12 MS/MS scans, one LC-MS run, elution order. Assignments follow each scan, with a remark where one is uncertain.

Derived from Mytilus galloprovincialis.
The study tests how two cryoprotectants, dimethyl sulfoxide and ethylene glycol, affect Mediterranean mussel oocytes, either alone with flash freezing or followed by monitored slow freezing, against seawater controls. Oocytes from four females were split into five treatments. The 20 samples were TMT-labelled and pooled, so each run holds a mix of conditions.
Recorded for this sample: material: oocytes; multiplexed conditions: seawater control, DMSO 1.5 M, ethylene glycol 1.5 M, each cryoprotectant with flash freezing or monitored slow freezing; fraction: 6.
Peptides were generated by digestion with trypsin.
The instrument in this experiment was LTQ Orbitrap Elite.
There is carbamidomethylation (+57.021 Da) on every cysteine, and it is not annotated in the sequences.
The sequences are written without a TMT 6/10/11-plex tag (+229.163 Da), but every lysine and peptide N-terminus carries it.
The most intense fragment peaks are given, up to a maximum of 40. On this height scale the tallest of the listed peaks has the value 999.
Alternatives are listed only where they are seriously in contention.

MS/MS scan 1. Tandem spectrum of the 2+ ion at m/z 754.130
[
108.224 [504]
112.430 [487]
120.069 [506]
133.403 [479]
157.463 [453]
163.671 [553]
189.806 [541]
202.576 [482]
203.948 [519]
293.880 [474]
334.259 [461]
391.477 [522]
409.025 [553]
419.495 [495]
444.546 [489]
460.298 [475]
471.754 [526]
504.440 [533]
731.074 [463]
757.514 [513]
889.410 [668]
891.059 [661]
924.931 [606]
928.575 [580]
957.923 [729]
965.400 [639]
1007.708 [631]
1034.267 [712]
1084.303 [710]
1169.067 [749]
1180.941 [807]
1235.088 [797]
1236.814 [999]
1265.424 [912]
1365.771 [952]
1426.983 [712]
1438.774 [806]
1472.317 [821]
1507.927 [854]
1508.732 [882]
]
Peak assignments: nothing assigned
Proposed sequence: no peptide assigned
Observed mass: 1506.245 Da

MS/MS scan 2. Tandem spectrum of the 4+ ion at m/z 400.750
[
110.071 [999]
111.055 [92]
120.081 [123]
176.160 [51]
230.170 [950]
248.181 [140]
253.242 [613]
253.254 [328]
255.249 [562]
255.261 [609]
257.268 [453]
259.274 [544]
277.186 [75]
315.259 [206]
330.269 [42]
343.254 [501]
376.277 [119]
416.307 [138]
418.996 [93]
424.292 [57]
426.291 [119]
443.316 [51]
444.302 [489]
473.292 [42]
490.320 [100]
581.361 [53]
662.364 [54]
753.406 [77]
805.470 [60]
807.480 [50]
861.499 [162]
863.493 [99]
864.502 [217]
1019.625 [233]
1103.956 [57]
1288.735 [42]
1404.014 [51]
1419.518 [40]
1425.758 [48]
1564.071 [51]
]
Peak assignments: 110.071 is imm. H, 230.170 is cleaved tag, 343.254 is b1, 444.302 is b2, 1019.625 is y5, 315.259 is a1, 416.307 is a2, 426.291 is b2-H2O, 376.277 is y1, 490.320 is y2, 753.406 is b5, 424.292 is y3^2+, 581.361 is b3, 473.292 is y2-NH3
Proposed sequence: LTHGDKNK (prob. 0.95)
Modifications: only the fixed ones; Bond coverage: 6 of 7; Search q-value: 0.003; Species: Mytilus galloprovincialis; Observed mass: 1598.971 Da

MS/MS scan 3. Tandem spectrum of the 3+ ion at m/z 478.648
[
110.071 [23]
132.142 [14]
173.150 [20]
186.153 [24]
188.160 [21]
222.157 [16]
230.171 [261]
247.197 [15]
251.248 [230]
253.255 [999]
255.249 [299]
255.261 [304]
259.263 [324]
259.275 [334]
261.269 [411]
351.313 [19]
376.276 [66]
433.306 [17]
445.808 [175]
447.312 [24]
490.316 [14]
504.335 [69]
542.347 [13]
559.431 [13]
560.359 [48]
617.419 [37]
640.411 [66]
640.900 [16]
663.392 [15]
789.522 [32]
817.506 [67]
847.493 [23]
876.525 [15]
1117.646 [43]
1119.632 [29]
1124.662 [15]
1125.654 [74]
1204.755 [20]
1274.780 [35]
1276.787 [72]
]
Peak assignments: 230.171 is cleaved tag, 504.335 is y3, 376.276 is y1, 617.419 is y4, 789.522 is a3, 447.312 is y2, 559.431 is a1
Proposed sequence: KTELGAK (prob. 0.90)
Modifications: only the fixed ones; Bond coverage: 4 of 6; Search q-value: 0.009; Species: Mytilus galloprovincialis; Observed mass: 1432.922 Da

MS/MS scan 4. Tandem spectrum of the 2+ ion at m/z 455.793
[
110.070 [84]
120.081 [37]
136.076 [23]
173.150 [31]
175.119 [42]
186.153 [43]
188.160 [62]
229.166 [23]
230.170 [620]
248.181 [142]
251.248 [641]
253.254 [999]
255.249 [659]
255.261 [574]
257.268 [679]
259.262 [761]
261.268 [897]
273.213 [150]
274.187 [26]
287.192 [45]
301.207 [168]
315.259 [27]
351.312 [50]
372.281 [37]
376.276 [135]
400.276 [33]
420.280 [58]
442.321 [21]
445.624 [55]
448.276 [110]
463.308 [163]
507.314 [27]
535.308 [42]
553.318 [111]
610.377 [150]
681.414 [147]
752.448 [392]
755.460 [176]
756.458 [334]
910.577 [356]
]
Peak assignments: nothing assigned
Proposed sequence: not identified
Observed mass: 909.571 Da

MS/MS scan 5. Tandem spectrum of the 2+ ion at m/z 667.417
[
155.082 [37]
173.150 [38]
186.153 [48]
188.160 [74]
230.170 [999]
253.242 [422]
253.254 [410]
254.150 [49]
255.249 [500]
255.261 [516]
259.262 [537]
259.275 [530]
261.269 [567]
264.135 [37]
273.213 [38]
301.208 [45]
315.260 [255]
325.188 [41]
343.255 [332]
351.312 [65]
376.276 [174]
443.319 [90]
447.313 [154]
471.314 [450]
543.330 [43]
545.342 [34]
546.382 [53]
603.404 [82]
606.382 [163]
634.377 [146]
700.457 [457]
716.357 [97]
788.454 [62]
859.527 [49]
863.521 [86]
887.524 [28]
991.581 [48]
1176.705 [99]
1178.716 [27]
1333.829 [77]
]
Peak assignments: 230.170 is cleaved tag, 700.457 is y5, 471.314 is b2, 343.255 is b1, 315.260 is a1, 376.276 is y1, 606.382 is a3, 447.313 is y2, 634.377 is b3, 443.319 is a2, 863.521 is y6, 603.404 is y4, 1333.829 is precursor, 788.454 is b5, 546.382 is y3, 859.527 is a6, 254.150 is int(PGV), 991.581 is y7, 325.188 is int(PGVA), 887.524 is b6
Proposed sequence: IQYPGVAK (prob. 0.99)
Modifications: only the fixed ones; Bond coverage: 7 of 7; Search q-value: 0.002; Species: Mytilus galloprovincialis; Observed mass: 1332.819 Da

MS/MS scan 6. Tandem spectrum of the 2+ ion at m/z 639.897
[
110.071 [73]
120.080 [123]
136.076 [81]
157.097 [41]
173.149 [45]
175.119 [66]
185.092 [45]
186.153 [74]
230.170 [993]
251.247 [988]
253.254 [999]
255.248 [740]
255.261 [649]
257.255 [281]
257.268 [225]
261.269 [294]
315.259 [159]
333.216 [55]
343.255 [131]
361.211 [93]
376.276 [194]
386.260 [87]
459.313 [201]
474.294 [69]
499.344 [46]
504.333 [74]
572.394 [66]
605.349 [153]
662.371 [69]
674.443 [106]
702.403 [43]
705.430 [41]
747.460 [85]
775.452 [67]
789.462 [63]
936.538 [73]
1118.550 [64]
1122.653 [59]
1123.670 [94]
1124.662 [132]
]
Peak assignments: nothing assigned
Proposed sequence: not identified
Observed mass: 1277.779 Da

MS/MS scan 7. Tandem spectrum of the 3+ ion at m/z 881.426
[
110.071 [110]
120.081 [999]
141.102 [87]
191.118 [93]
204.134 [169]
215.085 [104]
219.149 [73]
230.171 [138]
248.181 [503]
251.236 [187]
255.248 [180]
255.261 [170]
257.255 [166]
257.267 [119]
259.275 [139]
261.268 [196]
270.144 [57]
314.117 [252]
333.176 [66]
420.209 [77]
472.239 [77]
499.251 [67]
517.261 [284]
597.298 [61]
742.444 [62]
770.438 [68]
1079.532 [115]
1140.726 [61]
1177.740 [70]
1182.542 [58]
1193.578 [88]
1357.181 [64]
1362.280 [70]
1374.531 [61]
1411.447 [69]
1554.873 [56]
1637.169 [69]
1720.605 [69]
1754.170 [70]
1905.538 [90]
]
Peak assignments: nothing assigned
Proposed sequence: no peptide assigned
Observed mass: 2641.256 Da

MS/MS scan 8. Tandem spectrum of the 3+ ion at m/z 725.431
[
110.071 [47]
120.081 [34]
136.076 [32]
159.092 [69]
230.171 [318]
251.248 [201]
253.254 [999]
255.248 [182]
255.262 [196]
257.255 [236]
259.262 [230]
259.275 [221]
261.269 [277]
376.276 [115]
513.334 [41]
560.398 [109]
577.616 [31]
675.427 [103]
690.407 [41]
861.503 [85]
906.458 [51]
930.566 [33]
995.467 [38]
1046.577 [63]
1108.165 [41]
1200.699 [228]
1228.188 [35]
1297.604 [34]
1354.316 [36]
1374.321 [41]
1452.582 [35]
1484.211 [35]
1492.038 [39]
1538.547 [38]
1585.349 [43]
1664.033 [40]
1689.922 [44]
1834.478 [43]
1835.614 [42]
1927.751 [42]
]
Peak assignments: 230.171 is cleaved tag, 1200.699 is b6, 376.276 is y1, 560.398 is y3, 675.427 is y4, 861.503 is y5, 159.092 is imm. W
Proposed sequence: QKELQDIWDALK (prob. 0.90)
Modifications: only the fixed ones; Bond coverage: 5 of 11; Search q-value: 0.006; Species: Mytilus galloprovincialis; Observed mass: 2173.271 Da

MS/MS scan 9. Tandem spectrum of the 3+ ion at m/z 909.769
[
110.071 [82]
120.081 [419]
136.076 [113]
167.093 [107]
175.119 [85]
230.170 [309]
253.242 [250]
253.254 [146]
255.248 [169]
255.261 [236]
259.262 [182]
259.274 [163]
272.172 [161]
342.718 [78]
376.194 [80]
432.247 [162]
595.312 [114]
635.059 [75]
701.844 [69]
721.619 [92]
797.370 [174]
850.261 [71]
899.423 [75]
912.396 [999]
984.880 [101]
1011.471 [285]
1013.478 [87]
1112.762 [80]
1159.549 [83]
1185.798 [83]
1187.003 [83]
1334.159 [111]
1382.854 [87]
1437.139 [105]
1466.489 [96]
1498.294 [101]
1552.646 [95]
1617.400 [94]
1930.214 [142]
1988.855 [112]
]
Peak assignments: 912.396 is b6, 120.081 is imm. F, 230.170 is cleaved tag, 1011.471 is b7, 797.370 is b5, 432.247 is b2, 595.312 is b3, 136.076 is imm. Y, 175.119 is y1, 376.194 is y3
Proposed sequence: AMYSDDVFTIVQTCYGTAVSNR (prob. 0.90)
Modifications: only the fixed ones; Bond coverage: 7 of 21; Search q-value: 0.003; Species: Mytilus galloprovincialis; Observed mass: 2726.285 Da

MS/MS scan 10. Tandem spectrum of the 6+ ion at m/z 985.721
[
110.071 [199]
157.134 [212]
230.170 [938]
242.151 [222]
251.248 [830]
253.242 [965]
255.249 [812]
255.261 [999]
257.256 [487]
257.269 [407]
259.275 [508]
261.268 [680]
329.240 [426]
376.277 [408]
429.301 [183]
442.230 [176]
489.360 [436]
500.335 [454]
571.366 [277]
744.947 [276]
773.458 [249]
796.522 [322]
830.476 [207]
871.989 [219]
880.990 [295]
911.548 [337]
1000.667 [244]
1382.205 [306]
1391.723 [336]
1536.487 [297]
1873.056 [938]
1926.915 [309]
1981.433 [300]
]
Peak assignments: nothing assigned
Proposed sequence: unassigned
Observed mass: 5908.282 Da

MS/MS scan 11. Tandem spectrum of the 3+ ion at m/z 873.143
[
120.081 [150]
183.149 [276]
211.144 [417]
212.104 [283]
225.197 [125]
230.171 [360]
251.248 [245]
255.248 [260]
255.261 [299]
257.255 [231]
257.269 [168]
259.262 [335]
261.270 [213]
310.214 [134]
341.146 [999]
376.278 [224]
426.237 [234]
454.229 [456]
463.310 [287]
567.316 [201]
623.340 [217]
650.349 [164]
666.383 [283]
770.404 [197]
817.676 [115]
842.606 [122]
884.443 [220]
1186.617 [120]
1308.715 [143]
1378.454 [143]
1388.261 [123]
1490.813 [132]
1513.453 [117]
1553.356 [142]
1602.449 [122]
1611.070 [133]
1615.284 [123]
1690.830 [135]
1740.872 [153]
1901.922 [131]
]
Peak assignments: nothing assigned
Proposed sequence: unassigned
Observed mass: 2616.407 Da

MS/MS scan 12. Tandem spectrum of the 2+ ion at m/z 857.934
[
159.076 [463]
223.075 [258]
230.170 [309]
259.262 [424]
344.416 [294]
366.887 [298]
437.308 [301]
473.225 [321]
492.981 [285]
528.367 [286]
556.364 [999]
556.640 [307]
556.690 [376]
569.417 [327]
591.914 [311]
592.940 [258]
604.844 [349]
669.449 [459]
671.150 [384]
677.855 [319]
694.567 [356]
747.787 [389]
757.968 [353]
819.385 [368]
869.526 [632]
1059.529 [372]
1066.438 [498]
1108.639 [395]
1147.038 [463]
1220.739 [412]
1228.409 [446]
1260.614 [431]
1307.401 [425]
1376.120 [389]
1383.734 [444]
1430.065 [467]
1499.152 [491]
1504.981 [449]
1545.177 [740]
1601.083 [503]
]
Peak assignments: 556.364 is b4, 869.526 is b7, 159.076 is y2-CH4SO, 669.449 is b5, 230.170 is cleaved tag, 528.367 is a4, 223.075 is y2
Proposed sequence: AVGVIAEYLESMGM[+15.9949] (prob. 0.50); else AVGVIAEYLESM[+15.9949]GM (prob. 0.05); else another sequence or form (prob. 0.45)
These differ only in where the modification sits.
Observed mass: 1713.853 Da